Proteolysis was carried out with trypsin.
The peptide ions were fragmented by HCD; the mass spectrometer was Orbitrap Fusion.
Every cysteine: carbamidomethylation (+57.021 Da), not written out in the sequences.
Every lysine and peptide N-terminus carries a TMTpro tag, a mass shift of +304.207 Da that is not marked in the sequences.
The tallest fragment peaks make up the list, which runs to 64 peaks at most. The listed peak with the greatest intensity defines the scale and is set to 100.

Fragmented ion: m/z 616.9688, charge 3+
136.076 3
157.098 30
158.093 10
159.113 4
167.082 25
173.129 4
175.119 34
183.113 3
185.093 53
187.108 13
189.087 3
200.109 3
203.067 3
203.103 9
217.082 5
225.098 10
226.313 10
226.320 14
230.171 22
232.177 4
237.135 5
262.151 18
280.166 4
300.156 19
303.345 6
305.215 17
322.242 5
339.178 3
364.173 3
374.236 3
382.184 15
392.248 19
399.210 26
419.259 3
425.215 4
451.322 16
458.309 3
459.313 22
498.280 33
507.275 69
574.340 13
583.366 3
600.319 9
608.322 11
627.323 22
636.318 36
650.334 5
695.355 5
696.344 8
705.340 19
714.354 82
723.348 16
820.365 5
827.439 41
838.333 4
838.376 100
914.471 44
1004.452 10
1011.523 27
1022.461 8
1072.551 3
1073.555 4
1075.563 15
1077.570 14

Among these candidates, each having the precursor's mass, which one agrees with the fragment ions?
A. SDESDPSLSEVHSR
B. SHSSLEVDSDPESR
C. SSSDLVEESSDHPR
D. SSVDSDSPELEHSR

A, i.e. SDESDPSLSEVHSR. Matched b and y ion counts: 16 for A, 3 for B, 2 for C and 5 for D.

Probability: 99%
Fragment ions:
y1: 175.12
y2: 262.15
y3: 399.21
y3++: 200.11
y4: 498.28
y5: 627.32
y6: 714.35
y7: 827.44
y8: 914.47
y9: 1011.52
b1: 392.25
b2: 507.28
b3: 636.32
b4: 723.35
b5: 838.38
b7: 1022.46
y1-NH3: 158.09
y3-NH3: 382.18
y6-H2O: 696.34
b4-H2O: 705.34
b5-H2O: 820.37
b7-H2O: 1004.45
a3: 608.32
a4: 695.36
int PS-CO: 157.10
int PS-H2O: 167.08
int PS: 185.09
int ES-CO: 189.09
int SD: 203.07
int ES: 217.08
int HS: 225.10
int VH: 237.14
tag ion: 305.22